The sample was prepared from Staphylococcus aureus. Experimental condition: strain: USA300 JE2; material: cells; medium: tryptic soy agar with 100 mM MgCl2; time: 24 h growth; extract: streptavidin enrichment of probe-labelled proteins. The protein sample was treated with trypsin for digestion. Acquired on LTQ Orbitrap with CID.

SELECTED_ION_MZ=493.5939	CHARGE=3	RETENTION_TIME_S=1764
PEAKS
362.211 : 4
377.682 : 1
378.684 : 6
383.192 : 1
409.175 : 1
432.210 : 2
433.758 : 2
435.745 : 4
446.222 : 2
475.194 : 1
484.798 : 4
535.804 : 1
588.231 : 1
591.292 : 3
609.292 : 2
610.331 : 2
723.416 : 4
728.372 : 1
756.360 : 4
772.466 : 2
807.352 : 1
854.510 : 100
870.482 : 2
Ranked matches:
1. RPQDLIFLSDM[Oxidation]K 0.90
Modifications: oxidation on M11
Monoisotopic mass: 1477.7599 Da
Precursor mass error: -0.0 ppm
Matched intensity: 22%
Bond coverage: 4 of 11
Observed mass: 1477.760 Da
Matched peaks: 409.175 = y3 +DM[Oxidation]K; 609.292 = y5 +LS; 756.360 = y6 +F; 378.684 = y6++; 610.331 = b5; 723.416 = b6 +I; 362.211 = b6++; 870.482 = b7 +F; 435.745 = b7++; 535.804 = b9++ +LS; 432.210 = y4-CH4SO